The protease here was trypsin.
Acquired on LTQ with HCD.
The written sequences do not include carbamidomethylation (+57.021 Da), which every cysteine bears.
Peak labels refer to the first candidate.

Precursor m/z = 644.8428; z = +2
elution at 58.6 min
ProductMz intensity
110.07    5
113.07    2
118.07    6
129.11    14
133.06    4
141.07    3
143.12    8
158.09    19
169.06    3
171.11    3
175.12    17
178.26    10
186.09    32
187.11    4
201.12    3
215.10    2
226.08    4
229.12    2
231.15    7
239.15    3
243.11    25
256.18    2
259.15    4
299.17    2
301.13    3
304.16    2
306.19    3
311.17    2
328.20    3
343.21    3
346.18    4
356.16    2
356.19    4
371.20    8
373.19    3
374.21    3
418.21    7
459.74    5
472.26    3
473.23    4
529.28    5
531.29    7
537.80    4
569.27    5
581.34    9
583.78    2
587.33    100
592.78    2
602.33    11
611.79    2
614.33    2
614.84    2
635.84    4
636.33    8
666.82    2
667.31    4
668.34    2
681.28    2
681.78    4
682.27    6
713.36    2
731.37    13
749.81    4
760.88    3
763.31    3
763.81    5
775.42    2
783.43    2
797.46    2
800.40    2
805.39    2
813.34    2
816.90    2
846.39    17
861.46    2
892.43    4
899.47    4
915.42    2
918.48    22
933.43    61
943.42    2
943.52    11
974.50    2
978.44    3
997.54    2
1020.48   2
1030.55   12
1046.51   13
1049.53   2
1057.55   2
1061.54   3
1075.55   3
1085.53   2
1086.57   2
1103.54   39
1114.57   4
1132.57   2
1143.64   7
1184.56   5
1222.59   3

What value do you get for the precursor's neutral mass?
That works out to 1287.671 Da: (m/z − 1.00728) × 2.

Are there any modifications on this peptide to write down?
No, nothing to report.

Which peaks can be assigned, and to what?
175.12 = y1 +R | 918.48 = y8 | 459.74 = y8^2 | 537.80 = y9^2 +R | 587.33 = y10^2 +V | 215.10 = b2 +DV | 371.20 = b3 +R | 800.40 = b7 | 899.47 = b8 +V | 1114.57 = b10 +SQ | 158.09 = y1-17 | 373.19 = y3-17 | 1057.55 = y9-17 | 529.28 = y9-17^2 | 187.11 = a2 | 343.21 = a3 | 1086.57 = a10 | 635.84 = precursor-18^2

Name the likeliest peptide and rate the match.
DVRPGQFVSQR
ID confidence: 99%
Another precursor seems to contribute: NAGLSDEAINER/2 at m/z 644.81, with 186.09 = b2 | 243.11 = b3 | 304.16 = y2 | 356.19 = b4 | 418.21 = y3 | 531.29 = y4 | 602.33 = y5 | 731.37 = y6 | 846.39 = y7 | 933.43 = y8 | 1046.51 = y9 | 1103.54 = y10